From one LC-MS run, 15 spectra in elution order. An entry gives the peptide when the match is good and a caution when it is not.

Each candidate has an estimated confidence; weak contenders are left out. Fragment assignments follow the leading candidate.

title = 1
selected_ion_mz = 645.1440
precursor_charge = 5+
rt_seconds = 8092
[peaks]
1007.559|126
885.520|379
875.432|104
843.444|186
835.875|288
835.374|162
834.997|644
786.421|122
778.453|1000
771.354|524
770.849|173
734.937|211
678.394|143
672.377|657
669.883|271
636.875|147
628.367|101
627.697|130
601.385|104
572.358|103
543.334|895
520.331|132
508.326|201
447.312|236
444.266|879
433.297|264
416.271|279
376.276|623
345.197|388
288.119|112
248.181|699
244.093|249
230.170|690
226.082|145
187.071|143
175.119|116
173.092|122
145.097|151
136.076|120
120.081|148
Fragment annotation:
int TA-28: 145.097
int TA: 173.092
int GE: 187.071
int EN-18: 226.082
whole tag: 230.170
int EN: 244.093
int GET: 288.119
b1: 345.197
y1: 376.276
a2: 416.271
b2: 444.266
y7^2+: 508.326
b3: 543.334
y8^2+: 572.358
y9-17^2+: 628.367
y9^2+: 636.875
b4: 672.377
b5: 786.421
b6: 843.444
Best match: (tmt)-DVVENGETADQTLSLM(ox)EQLRGEALK(tmt) with an M+1 precursor
Reliability: good

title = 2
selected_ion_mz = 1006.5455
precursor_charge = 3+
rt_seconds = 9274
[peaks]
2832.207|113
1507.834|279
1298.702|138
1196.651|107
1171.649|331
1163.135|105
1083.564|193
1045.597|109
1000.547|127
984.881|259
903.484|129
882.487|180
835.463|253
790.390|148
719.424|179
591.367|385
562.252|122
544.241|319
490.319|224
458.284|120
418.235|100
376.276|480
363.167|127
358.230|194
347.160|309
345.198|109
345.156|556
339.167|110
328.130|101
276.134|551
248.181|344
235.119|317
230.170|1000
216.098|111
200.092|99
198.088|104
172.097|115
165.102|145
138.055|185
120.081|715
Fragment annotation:
whole tag: 230.170
b1: 358.230
y1: 376.276
b5: 790.390
b6: 903.484
precursor-64^3+: 984.881
precursor-17^3+: 1000.547
Best match: (tmt)-QMTEAIGPSTIRDLAVAGPEM(ox)QVK(tmt) with an M+1 precursor
Reliability: tentative
Also possible: (tmt)-QMTEAIGP(ox)STIRDLAVAGPEMQVK(tmt) with an M+1 precursor [speculative]

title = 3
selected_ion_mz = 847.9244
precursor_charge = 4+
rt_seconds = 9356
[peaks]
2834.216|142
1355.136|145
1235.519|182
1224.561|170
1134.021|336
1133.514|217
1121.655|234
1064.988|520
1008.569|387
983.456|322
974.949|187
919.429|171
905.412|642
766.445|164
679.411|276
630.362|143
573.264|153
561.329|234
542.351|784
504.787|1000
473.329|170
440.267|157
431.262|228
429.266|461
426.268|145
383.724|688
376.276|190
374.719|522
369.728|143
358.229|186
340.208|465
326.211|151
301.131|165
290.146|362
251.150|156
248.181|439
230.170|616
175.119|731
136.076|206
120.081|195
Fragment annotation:
Imm-F: 120.081
Imm-Y: 136.076
y1: 175.119
whole tag: 230.170
int LH: 251.150
y2: 290.146
int HY: 301.131
b4^2+: 340.208
b1: 358.229
b5-18^2+: 374.719
b5^2+: 383.724
b2: 429.266
b6-18^2+: 431.262
b6^2+: 440.267
b7^2+: 504.787
b3: 542.351
b8^2+: 561.329
y5: 573.264
b4: 679.411
b5: 766.445
y9: 905.412
y17^2+: 919.429
y18-17^2+: 974.949
y18^2+: 983.456
b7: 1008.569
y19^2+: 1064.988
b8: 1121.655
y20^2+: 1133.514
y20^2+ M+1: 1134.021
y12: 1235.519
Best match: (tmt)-QALHSLELHYQAFLRDSQDAGGFGPEDR with an M+2 precursor
Reliability: firm

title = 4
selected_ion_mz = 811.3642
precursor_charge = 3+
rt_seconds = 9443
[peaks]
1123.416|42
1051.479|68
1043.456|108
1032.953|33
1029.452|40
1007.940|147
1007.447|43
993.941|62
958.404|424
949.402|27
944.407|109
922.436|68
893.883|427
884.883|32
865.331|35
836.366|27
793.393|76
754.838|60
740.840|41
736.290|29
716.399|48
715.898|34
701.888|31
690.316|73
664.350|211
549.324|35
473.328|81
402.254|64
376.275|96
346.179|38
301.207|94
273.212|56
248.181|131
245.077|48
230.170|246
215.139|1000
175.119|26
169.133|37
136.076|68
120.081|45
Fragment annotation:
Imm-F: 120.081
Imm-Y: 136.076
y2: 215.139
whole tag: 230.170
int DE: 245.077
a1: 273.212
b1: 301.207
y3: 346.179
b2: 402.254
b3: 549.324
b4: 664.350
b10^2+: 690.316
b11^2+: 754.838
b5: 793.393
b12^2+: 836.366
b13-18^2+: 884.883
b13^2+: 893.883
b6: 922.436
b14-18^2+: 949.402
b14^2+: 958.404
b15^2+: 1007.940
b16^2+: 1043.456
b7: 1051.479
Best match: (tmt)-ATFDEEEGRDEYDEVAMPV with an M+1 precursor
Reliability: firm

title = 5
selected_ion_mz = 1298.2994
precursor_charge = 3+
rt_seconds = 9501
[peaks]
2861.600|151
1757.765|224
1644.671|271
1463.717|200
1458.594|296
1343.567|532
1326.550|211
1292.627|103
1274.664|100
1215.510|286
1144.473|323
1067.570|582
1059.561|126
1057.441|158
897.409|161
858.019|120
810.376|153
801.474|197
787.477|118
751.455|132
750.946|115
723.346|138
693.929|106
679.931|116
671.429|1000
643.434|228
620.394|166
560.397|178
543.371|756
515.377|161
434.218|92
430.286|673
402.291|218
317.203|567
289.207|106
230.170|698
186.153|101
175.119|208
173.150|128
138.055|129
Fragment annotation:
y1: 175.119
whole tag: 230.170
a1: 289.207
b1: 317.203
a2: 402.291
b2: 430.286
y3: 434.218
a3: 515.377
b3: 543.371
b7^2+: 620.394
a4: 643.434
b4: 671.429
b8^2+: 693.929
y6: 723.346
b10^2+: 750.946
b5-17: 751.455
b11^2+: 801.474
y7: 810.376
b12^2+: 858.019
y8: 897.409
y9: 1057.441
b16^2+: 1067.570
y10: 1144.473
y11: 1215.510
b19^2+: 1274.664
y24^2+: 1326.550
y12: 1343.567
y13: 1458.594
y14: 1644.671
y15: 1757.765
Best match: (tmt)-SLLQPNK(tmt)FGGTIC(cam)SGDIWDQASC(cam)SSSTTC(cam)VR with an M+2 precursor
Reliability: firm

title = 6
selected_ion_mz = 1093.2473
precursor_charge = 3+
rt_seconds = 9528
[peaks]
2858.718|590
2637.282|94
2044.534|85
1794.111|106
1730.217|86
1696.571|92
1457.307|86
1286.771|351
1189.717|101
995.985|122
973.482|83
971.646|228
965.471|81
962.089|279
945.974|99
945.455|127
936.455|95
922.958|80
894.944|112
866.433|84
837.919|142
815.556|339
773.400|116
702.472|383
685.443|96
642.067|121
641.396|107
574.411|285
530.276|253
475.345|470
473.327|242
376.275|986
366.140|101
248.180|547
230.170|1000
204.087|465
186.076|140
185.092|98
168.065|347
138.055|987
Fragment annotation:
int PS: 185.092
whole tag: 230.170
y1: 376.275
y2: 475.345
b4: 530.276
y3: 574.411
y4-17: 685.443
y4: 702.472
b13^2+: 773.400
y5: 815.556
b14^2+: 837.919
b15^2+: 866.433
b16^2+: 894.944
b17-18^2+: 936.455
y7: 971.646
b18^2+: 995.985
y9: 1189.717
y10: 1286.771
Best match: (tmt)-GGADRIELC(cam)SGLSEGGTTPSMGVLQVVK(tmt) with an M+1 precursor
Reliability: firm

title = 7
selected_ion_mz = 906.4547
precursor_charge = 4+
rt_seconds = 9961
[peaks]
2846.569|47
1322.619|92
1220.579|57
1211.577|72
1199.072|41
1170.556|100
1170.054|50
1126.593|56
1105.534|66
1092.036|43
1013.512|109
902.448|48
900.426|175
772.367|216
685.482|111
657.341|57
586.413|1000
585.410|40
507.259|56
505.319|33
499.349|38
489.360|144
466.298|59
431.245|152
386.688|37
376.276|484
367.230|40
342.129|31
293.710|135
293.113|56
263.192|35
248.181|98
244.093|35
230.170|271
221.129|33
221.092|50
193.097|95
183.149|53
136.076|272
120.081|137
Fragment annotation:
Imm-F: 120.081
Imm-Y: 136.076
int GY-28: 193.097
int GY: 221.092
whole tag: 230.170
int DQ: 244.093
int YE: 293.113
y3^2+: 293.710
int PED: 342.129
y1: 376.276
b2: 431.245
y2: 489.360
y3: 586.413
b4: 657.341
y4: 685.482
b5: 772.367
b6: 900.426
b7: 1013.512
b16^2+: 1105.534
b8: 1126.593
b17^2+: 1170.054
b17^2+ M+1: 1170.556
b18-18^2+: 1211.577
b18^2+: 1220.579
b20^2+: 1322.619
Best match: (tmt)-SNPEDQILYQTERYNEETFGYEVPIK(tmt) with an M+2 precursor
Reliability: good

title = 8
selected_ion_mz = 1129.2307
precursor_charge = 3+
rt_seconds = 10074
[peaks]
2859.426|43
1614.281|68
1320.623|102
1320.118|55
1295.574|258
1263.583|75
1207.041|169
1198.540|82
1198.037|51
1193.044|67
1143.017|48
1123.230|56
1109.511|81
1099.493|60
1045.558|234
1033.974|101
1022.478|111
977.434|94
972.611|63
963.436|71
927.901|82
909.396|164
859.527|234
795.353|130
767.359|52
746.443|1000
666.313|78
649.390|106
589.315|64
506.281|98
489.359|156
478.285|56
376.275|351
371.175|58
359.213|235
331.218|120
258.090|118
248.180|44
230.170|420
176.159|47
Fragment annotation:
whole tag: 230.170
int PC(cam): 258.090
a1: 331.218
b1: 359.213
int LPC(cam): 371.175
y1: 376.275
a2: 478.285
y2: 489.359
b2: 506.281
y3: 649.390
b3: 666.313
y4: 746.443
a4: 767.359
b4: 795.353
y5: 859.527
b5: 909.396
b13^2+: 927.901
y6: 972.611
b14^2+: 977.434
b6: 1022.478
b15^2+: 1033.974
y15^2+: 1045.558
b16^2+: 1099.493
b7: 1109.511
precursor-17^3+: 1123.230
b17^2+: 1143.017
b18-18^2+: 1198.037
b18-18^2+ M+1: 1198.540
b18^2+: 1207.041
b19^2+: 1263.583
b9: 1295.574
b20^2+: 1320.118
b20^2+ M+1: 1320.623
Best match: (tmt)-EFC(cam)ENLSADC(cam)RENVIMSQILPC(cam)IK(tmt) with an M+1 precursor
Reliability: firm

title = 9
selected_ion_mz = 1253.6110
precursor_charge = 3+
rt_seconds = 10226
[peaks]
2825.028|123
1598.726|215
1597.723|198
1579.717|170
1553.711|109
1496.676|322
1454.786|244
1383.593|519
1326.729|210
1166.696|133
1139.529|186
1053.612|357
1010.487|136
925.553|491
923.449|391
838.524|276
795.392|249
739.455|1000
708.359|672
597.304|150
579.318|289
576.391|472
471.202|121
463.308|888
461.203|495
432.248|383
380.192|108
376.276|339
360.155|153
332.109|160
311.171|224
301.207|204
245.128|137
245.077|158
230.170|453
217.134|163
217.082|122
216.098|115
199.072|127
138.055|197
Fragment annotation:
int ES-18: 199.072
int SQ: 216.098
int ES: 217.082
int PF-28: 217.134
whole tag: 230.170
int ED: 245.077
int PF: 245.128
b1: 301.207
int SED: 332.109
int PFD: 360.155
y1: 376.276
b2: 432.248
int TPFD: 461.203
y2: 463.308
y3: 576.391
b3: 579.318
b4: 708.359
y4: 739.455
b5: 795.392
y5: 838.524
b6: 923.449
y6: 925.553
b7: 1010.487
y7: 1053.612
b8: 1139.529
y8: 1166.696
y9: 1326.729
b10: 1383.593
y10: 1454.786
b11: 1496.676
b12-18: 1579.717
b12: 1597.723
b12 M+1: 1598.726
Best match: (tmt)-AMFESQSEDELTPFDM(ox)SIQC(cam)IQSVYISK(tmt) with an M+1 precursor
Reliability: fair
Also possible: (tmt)-AMFESQSEDELTP(ox)FDMSIQC(cam)IQSVYISK(tmt) with an M+1 precursor [speculative]

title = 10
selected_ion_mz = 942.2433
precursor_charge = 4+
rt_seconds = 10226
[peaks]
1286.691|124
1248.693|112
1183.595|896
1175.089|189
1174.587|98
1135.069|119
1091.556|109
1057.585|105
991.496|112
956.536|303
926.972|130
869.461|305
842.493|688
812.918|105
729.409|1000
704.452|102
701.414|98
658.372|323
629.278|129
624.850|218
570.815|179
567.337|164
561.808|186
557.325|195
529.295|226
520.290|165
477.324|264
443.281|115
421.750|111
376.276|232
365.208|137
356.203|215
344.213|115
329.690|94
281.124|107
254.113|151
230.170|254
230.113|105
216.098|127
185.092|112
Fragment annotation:
int PS: 185.092
int NT: 216.098
int TQ: 230.113
whole tag: 230.170
b1: 344.213
y1: 376.276
b2: 443.281
y2: 477.324
b3: 557.325
y7^2+: 567.337
y8^2+: 624.850
int PSSIED: 629.278
b4: 658.372
a5: 701.414
y4: 704.452
b5: 729.409
y11^2+: 812.918
b6: 842.493
y12^2+: 869.461
y13^2+: 926.972
b7: 956.536
y14^2+: 991.496
b8: 1057.585
y16^2+: 1091.556
y17^2+: 1135.069
y18-18^2+: 1174.587
y18-17^2+: 1175.089
y18^2+: 1183.595
y8: 1248.693
b10: 1286.691
Best match: (tmt)-NVNTALNTTQIPSSIEDIFNDDRC(cam)INITK(tmt) with an M+1 precursor
Reliability: firm

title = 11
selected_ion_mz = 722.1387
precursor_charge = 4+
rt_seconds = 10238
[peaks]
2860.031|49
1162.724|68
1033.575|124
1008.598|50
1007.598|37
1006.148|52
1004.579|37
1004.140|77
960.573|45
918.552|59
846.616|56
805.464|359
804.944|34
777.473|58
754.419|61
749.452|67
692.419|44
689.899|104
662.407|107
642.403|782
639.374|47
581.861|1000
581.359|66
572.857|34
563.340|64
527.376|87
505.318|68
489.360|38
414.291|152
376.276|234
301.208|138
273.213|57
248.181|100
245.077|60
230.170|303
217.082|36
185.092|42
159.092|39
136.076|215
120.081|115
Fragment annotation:
Imm-F: 120.081
Imm-Y: 136.076
int PS: 185.092
int TD: 217.082
whole tag: 230.170
int DE: 245.077
a1: 273.213
b1: 301.208
y1: 376.276
b2: 414.291
b3: 527.376
y8-18^2+: 572.857
y8^2+: 581.861
y9^2+: 639.374
b4: 642.403
y10^2+: 689.899
y4-17: 749.452
y11^2+: 754.419
a5: 777.473
y12^2+: 804.944
b5: 805.464
b6: 918.552
b7: 1033.575
y8: 1162.724
Best match: (tmt)-ALLDYLDENTETDPSLVFSRK(tmt) with an M+1 precursor
Reliability: good

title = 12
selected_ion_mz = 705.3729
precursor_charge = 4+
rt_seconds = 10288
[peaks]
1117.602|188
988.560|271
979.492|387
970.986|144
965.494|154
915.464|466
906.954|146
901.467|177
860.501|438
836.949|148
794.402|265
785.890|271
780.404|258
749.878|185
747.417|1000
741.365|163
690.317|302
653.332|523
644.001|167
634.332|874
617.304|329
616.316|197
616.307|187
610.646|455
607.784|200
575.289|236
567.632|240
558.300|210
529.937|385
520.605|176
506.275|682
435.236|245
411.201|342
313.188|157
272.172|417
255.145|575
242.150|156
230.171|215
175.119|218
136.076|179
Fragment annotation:
Imm-Y: 136.076
y1: 175.119
whole tag: 230.171
int QL: 242.150
y2-17: 255.145
y2: 272.172
int LQA: 313.188
b8^3+: 411.201
y3: 435.236
y4: 506.275
b12^3+: 529.937
b13^3+: 567.632
b3: 575.289
b8-17^2+: 607.784
b14^3+: 610.646
y5-17: 617.304
y5: 634.332
b15^3+: 653.332
b4: 690.317
y6: 747.417
b11-18^2+: 749.878
b12-17^2+: 785.890
b12^2+: 794.402
y7: 860.501
b14-17^2+: 906.954
b14^2+: 915.464
b15-17^2+: 970.986
b15^2+: 979.492
y8: 988.560
y9: 1117.602
Best match: (tmt)-SEEDRNRDLATALEQLLQAYPR with an M+1 precursor
Reliability: firm

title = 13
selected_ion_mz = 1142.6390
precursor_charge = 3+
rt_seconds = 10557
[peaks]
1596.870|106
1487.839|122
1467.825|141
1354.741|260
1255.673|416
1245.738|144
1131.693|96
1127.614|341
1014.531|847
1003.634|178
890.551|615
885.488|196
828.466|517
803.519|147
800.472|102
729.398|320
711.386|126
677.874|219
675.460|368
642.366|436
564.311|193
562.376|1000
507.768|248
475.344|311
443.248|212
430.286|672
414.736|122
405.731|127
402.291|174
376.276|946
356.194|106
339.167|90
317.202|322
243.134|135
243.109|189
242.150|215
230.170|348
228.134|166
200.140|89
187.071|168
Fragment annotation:
int GE: 187.071
int QV-28: 200.140
int QV: 228.134
whole tag: 230.170
int LQ: 242.150
int NQ: 243.109
int EL: 243.134
b1: 317.202
int LNQ: 356.194
y1: 376.276
a2: 402.291
b2: 430.286
y2: 475.344
y3: 562.376
b4: 642.366
y4: 675.460
b5-18: 711.386
b5: 729.398
a6: 800.472
y5: 803.519
b6: 828.466
b7: 885.488
y6: 890.551
y7: 1003.634
b8: 1014.531
b9: 1127.614
y8: 1131.693
y9: 1245.738
b10: 1255.673
b11: 1354.741
b12: 1467.825
y11: 1487.839
b13: 1596.870
Best match: (tmt)-SIPDSVGELQVIELNLNQNQISQISVK(tmt) with an M+2 precursor
Reliability: tentative
Also possible: (tmt)-SIPDSVGELQVIELN(deam)LNQNQISQISVK(tmt) with an M+1 precursor [speculative]

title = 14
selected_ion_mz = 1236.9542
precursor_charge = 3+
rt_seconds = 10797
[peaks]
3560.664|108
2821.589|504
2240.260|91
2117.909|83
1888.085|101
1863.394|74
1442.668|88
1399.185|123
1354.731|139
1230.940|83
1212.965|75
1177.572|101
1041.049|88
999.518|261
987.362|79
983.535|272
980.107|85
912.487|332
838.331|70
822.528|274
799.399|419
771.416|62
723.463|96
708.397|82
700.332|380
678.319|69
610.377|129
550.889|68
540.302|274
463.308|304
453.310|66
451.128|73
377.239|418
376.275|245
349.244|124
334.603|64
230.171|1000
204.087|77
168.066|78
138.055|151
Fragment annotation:
whole tag: 230.171
a1: 349.244
y1: 376.275
b1: 377.239
y2: 463.308
b2: 540.302
y3: 610.377
b3: 700.332
y4: 723.463
b4: 799.399
y5: 822.528
b5: 912.487
y15^2+: 983.535
b6: 999.518
y16^2+: 1041.049
b18^2+: 1177.572
precursor-17^3+: 1230.940
y10: 1354.731
Best match: (tmt)-FYC(cam)VLSPEASEDDLNRLDSVAC(cam)DVLFSK(tmt) with an M+1 precursor
Reliability: firm

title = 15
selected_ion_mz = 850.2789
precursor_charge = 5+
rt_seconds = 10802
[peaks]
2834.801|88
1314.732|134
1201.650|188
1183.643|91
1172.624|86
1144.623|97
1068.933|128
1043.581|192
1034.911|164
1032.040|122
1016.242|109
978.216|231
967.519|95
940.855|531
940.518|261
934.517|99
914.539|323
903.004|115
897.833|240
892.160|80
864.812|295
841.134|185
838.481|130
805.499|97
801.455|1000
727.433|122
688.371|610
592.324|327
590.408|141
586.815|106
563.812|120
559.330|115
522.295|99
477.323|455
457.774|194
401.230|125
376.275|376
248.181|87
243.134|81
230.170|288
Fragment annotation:
whole tag: 230.170
int EL: 243.134
y1: 376.275
y2: 477.323
b3: 559.330
y3: 590.408
b4: 688.371
b5: 801.455
y13^2+: 838.481
y18^3+: 841.134
y19^3+: 864.812
y20^3+: 897.833
y14^2+: 903.004
b6: 914.539
y21^3+: 940.518
y21^3+ M+1: 940.855
y15^2+: 967.519
y22^3+: 978.216
y16^2+: 1032.040
y24^3+: 1034.911
b7: 1043.581
b8: 1144.623
b9-18: 1183.643
b9: 1201.650
b10: 1314.732
Best match: (tmt)-TVEELLETGLIQVATK(tmt)EEELNAIRTENSSLTK(tmt) with an M+1 precursor
Reliability: firm

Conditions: Source organism: Homo sapiens. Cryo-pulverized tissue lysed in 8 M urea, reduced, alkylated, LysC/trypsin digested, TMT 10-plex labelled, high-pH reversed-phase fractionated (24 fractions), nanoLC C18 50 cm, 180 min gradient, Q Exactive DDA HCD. Sample details: material: lung tissue; clinical group: never-smoker lung adenocarcinoma without EGFR or ALK alteration; extract: tryptic peptides, high-pH reversed-phase fraction, global proteome; fraction: 21. Digestion was done with trypsin. The mass spectrometer used was Q Exactive, with HCD as the fragmentation method.